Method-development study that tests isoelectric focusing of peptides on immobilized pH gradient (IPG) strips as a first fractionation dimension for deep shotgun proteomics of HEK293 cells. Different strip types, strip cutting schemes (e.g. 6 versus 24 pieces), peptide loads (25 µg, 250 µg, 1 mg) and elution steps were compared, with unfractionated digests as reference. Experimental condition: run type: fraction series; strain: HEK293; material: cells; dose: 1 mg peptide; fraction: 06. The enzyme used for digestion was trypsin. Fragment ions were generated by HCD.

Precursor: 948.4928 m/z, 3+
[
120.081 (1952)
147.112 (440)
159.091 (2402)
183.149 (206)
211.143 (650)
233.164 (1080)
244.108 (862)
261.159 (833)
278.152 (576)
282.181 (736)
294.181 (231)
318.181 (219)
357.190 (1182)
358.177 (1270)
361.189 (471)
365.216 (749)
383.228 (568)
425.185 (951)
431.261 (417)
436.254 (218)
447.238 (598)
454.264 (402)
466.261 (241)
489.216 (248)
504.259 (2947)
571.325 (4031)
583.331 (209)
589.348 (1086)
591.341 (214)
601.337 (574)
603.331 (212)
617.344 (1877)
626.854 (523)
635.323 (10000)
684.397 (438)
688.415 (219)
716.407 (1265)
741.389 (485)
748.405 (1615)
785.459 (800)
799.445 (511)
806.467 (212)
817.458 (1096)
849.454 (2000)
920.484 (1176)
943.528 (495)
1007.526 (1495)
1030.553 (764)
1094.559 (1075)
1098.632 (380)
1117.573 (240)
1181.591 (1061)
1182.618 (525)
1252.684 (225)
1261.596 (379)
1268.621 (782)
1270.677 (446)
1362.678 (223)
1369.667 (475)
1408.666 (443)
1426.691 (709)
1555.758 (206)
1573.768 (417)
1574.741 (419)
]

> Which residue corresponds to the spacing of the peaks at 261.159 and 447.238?
The distance between the peaks is 186.079, which fits the residue mass of tryptophan (W), 186.079.

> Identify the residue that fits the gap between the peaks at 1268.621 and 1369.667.
The interval measures 101.046 and matches threonine (T), residue mass 101.048.

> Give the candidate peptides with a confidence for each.
FLWGIVTPLATAFGTSSSSATLPLM[Oxidation]MK
ID confidence: 95%
Other contenders: none

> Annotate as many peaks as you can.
{"120.081": "Imm-F", "147.112": "y1", "159.091": "Imm-W", "183.149": "int(PL-CO)", "211.143": "int(PL)", "233.164": "a2", "244.108": "int(WG)", "261.159": "b2", "278.152": "y2", "282.181": "int(PLA)", "357.190": "int(LWG)", "358.177": "int(PLM[Oxidation])", "361.189": "y3-CH4SO", "383.228": "int(TPLA)", "425.185": "y3", "447.238": "b3", "454.264": "int(PLATA)", "489.216": "int(PLM[Oxidation]M)", "504.259": "b4", "571.325": "y5-CH4SO", "589.348": "a5", "601.337": "int(PLATAF)", "617.344": "b5", "635.323": "y5", "688.415": "a6", "716.407": "b6", "748.405": "y6", "785.459": "y7-CH4SO", "799.445": "b7-H2O", "817.458": "b7", "849.454": "y7", "920.484": "y8", "943.528": "y9-CH4SO", "1007.526": "y9", "1030.553": "y10-CH4SO", "1094.559": "y10", "1098.632": "b10", "1181.591": "y11", "1268.621": "y12", "1369.667": "y13", "1408.666": "y14-H2O", "1426.691": "y14", "1555.758": "y15-H2O", "1573.768": "y15"}

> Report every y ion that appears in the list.
y1, y2, y3, y5, y6, y7, y8, y9, y10, y11, y12, y13, y14 and y15.

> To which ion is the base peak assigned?
The signal at m/z 635.323 corresponds to y5, namely the last 5 residues (PLMMK), charge 1+.

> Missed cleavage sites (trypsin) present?
No missed cleavages.